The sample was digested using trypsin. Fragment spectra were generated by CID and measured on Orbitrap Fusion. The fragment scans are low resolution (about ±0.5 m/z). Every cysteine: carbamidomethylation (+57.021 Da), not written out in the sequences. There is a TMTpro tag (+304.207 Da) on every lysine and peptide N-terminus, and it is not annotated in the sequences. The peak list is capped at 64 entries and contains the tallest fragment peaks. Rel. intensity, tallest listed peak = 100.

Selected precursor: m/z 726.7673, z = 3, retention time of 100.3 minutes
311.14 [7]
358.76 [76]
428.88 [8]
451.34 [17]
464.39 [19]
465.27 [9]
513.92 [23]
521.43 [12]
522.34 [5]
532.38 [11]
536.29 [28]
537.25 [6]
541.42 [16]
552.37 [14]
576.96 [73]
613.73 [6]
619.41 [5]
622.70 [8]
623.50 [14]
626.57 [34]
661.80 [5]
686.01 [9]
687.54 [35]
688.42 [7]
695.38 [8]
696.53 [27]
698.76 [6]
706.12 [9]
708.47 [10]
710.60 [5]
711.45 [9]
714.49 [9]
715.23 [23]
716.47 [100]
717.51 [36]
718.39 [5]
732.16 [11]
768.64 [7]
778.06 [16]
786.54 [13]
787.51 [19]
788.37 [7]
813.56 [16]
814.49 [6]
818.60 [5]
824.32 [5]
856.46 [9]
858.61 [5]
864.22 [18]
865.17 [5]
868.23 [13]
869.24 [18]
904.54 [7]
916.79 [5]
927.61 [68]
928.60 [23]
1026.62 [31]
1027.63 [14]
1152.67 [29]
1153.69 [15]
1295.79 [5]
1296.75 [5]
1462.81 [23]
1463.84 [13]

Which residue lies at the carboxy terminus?
Lysine, i.e. K.

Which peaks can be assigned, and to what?
451.34 (y1 +K); 619.41 (y3 +PA); 716.47 (y4 +P); 358.76 (y4²⁺); 787.51 (y5 +A); 858.61 (y6 +A); 1026.62 (y8 +PA); 513.92 (y8²⁺); 626.57 (y11²⁺ +PGA); 661.80 (y12²⁺ +A); 824.32 (y16²⁺); 532.38 (b3 +AGV); 856.46 (b7); 428.88 (b7²⁺); 927.61 (b8 +A); 464.39 (b8²⁺); 541.42 (b10²⁺ +PG); 1152.67 (b11 +A); 576.96 (b11²⁺); 696.53 (b14²⁺ +PAA); 1462.81 (b15 +A); 732.16 (b15²⁺); 687.54 (b14-H2O²⁺); 717.51 (y4 13C); 788.37 (y5 13C); 928.60 (b8 13C); 1027.63 (y8 13C); 1153.69 (b11 13C); 1463.84 (b15 13C)

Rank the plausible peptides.
* AGVPGVAAPGAPAAAPPAK (secure)

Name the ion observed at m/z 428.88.
That's b7²⁺ at m/z 428.88, in other words the first 7 residues (AGVPGVA), charge 2+.